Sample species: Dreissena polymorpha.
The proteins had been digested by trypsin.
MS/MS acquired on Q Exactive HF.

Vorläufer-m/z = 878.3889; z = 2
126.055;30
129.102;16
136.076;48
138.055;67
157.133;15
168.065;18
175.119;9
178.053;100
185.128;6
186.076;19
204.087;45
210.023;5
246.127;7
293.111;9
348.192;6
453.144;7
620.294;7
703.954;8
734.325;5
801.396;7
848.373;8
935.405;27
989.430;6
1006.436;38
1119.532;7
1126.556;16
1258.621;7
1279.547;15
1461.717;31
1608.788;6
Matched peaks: 620.294 y_6, 734.325 y_7 +N, 848.373 y_8 +N, 935.405 y_9 +S, 1006.436 y_10 +A, 1119.532 y_11 +I, 1279.547 y_12 +C(cam), 185.128 b_2 +AI, 348.192 b_3 +Y, 129.102 y_1-H2O, 989.430 y_10-NH3, 157.133 a_2, 453.144 internal YEC(cam), 136.076 immonium Y
Proposed peptide: AIYEC(cam)IASNNGGEETK
Certainty: 90%
Mods: carbamidomethylation on C5 | Explained intensity: 36% | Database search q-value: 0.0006 | Taxon: Dreissena polymorpha | Residues whose order the peaks leave open: A1-I2, G11-K16